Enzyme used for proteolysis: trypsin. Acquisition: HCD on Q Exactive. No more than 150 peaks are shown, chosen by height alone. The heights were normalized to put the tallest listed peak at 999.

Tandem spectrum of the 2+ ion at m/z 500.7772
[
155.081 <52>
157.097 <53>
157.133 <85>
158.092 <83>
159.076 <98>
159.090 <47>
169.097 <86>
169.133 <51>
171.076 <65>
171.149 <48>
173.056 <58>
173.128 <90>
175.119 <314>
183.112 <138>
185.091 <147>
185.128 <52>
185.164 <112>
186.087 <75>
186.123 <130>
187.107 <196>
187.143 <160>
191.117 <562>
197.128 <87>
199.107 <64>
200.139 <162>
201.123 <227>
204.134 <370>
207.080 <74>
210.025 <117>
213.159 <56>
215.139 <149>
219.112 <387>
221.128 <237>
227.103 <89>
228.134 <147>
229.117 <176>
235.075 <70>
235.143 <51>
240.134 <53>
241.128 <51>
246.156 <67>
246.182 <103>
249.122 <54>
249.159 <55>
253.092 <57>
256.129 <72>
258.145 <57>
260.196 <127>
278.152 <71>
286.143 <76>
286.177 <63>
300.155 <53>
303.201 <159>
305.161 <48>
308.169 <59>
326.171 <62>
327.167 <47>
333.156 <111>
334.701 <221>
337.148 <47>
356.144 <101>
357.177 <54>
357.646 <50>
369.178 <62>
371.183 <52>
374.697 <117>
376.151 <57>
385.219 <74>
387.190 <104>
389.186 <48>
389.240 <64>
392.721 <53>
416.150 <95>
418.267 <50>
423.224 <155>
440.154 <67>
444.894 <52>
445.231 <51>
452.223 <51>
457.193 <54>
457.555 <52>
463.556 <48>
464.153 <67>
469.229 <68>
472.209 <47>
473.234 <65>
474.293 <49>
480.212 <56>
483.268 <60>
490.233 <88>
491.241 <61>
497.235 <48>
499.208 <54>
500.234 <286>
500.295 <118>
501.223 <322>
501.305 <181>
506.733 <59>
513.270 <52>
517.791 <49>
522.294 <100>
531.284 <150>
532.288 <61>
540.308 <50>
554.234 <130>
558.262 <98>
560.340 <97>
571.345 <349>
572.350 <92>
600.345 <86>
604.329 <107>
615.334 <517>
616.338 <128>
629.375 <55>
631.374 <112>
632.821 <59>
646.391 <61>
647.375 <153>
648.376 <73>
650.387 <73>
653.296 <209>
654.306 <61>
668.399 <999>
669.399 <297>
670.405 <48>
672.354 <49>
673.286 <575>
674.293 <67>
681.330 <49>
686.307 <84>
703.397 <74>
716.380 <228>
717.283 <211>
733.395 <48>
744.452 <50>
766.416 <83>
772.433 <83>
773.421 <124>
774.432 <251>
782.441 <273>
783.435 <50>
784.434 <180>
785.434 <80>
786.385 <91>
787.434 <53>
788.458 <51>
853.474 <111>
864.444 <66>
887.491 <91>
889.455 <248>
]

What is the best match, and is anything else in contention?
FANPPVEVK (99%)

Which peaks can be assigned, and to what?
| m/z | ion |
|---|---|
| 191.12 | a2 |
| 219.11 | b2 |
| 246.18 | y2 |
| 286.18 | y5++ |
| 305.16 | a3 |
| 326.17 | int PVE |
| 333.16 | b3 |
| 334.70 | y6++ |
| 423.22 | int PPVE |
| 474.29 | y4 |
| 522.29 | int PPVEV |
| 571.35 | y5 |
| 572.35 | y5 isotope |
| 650.39 | y6-H2O |
| 668.40 | y6 |
| 669.40 | y6 isotope |
| 670.41 | y6 2nd isotope |
| 782.44 | y7 |
| 853.47 | y8 |

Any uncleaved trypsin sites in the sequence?
No, none.

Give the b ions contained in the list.
b2 and b3.

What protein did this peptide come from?
threonine synthase (LOC104238227, A0A1U7XWF7, Nicotiana sylvestris), residues 493 to 501; number of other genes with the same peptide: 4.

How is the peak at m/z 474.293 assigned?
mz=474.293; ion=y4; description=the last 4 residues (VEVK), charge 1+